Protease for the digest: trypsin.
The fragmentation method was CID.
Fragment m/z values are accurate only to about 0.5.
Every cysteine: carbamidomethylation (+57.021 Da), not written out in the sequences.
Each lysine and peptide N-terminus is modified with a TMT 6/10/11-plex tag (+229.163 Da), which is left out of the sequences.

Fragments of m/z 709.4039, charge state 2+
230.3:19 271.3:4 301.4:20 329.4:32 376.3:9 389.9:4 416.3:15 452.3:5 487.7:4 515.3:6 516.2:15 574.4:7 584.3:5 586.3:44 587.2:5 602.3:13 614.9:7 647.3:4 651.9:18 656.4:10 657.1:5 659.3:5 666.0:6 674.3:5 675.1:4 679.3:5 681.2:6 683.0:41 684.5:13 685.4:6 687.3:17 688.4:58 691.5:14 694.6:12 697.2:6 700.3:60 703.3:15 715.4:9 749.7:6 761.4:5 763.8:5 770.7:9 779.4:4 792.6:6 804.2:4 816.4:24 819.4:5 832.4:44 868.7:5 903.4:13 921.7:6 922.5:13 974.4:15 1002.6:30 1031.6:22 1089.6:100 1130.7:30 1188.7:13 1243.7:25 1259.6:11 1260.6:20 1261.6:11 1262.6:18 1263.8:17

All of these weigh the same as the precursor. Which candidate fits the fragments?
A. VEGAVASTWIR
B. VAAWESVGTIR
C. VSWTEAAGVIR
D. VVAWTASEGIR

C, i.e. VSWTEAAGVIR.

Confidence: firm
Peak identities: 271.3 (y2-NH3), 301.4 (a1), 329.4 (b1), 416.3 (b2), 515.3 (y5), 574.4 (a3), 584.3 (b3-H2O), 586.3 (y6), 587.2 (y6 13C), 602.3 (b3), 700.3 (prec-H2O^2), 703.3 (b4), 715.4 (y7), 816.4 (y8), 832.4 (b5), 903.4 (b6), 974.4 (b7), 1002.6 (y9), 1031.6 (b8), 1089.6 (y10), 1130.7 (b9), 1243.7 (b10)